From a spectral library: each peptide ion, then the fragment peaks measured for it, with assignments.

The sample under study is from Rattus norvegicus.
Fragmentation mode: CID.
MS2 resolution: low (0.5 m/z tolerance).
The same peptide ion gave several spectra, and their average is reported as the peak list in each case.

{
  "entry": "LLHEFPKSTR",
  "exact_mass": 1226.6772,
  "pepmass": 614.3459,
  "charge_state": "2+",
  "masses": [249.20, 267.20, 346.20, 357.20, 358.20, 363.30, 364.30, 365.30, 396.30, 408.30, 414.20, 433.00, 465.40, 483.40, 491.40, 492.60, 493.40, 494.30, 501.50, 502.40, 516.50, 527.10, 540.50, 550.30, 558.00, 559.00, 562.70, 581.90, 583.00, 584.20, 586.50, 588.30, 589.50, 590.60, 591.10, 592.60, 593.60, 595.30, 597.10, 597.60, 598.20, 599.50, 600.20, 601.10, 601.60, 602.60, 603.80, 604.50, 605.60, 606.10, 606.70, 640.30, 641.40, 735.40, 736.50, 737.40, 799.50, 846.50, 847.60, 864.50, 865.50, 866.50, 1001.50, 1002.60],
  "heights": [35, 55, 40, 14, 17, 28, 82, 16, 29, 18, 15, 13, 14, 28, 15, 49, 78, 22, 999, 93, 22, 12, 13, 15, 81, 16, 15, 13, 41, 16, 20, 245, 84, 18, 24, 47, 48, 23, 170, 106, 30, 20, 27, 27, 25, 16, 60, 41, 142, 45, 43, 78, 29, 279, 115, 26, 13, 23, 13, 190, 91, 23, 33, 18],
  "ion": ["", "", "", "", "", "y(3)", "b(3)", "b(3) isotope", "", "", "", "", "", "", "", "", "b(4)", "b(4) isotope", "y(8)^2+", "", "", "", "", "", "y(9)^2+", "", "", "", "", "", "", "y(5)", "", "", "", "", "", "", "", "", "", "", "", "", "", "", "", "", "parent-H2O^2+", "", "", "b(5)", "b(5) isotope", "y(6)", "y(6) isotope", "", "", "y(7)-H2O", "", "y(7)", "", "", "y(8)", "y(8) isotope"]
}
Confidence: 0.99